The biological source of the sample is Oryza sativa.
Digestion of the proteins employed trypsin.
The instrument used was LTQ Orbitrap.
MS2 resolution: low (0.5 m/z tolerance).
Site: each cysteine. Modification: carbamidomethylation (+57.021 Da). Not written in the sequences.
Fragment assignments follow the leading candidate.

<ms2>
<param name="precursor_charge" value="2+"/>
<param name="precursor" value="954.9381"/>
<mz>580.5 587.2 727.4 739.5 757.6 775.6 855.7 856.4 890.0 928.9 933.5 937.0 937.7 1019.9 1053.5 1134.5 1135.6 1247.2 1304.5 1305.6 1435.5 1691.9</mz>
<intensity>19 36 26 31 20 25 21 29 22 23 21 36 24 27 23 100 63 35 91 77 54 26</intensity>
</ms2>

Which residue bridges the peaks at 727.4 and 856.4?
Observed 129.0, residue mass 129.0, matched to glutamate (E).

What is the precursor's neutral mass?
Taking the proton mass 1.00728 off the m/z and then multiplying by 2 gives 1907.862 Da.

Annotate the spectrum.
580.5 = y6; 727.4 = y7 +F; 856.4 = y8 +E; 1134.5 = y10 +DY; 1304.5 = y12 +GI; 1435.5 = y13 +M; 775.6 = b8; 1053.5 = b10 +DY; 1691.9 = b16; 587.2 = b6-18; 757.6 = b8-18; 1135.6 = y10 M+1; 1305.6 = y12 M+1

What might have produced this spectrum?
STGEVMGIDYEFSGAFAK - high, 99%

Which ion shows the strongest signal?
The peak at m/z 1134.5 belongs to y10, i.e. the last 10 residues (DYEFSGAFAK), charge 1+.

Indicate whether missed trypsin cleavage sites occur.
Zero missed sites.

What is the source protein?
Carbamoyl phosphate synthase arginine-specific large chain, chloroplastic (CARB, B9EXM2), residues 997 to 1014 (shared; other genes: 1).

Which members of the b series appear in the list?
b8, b10 and b16.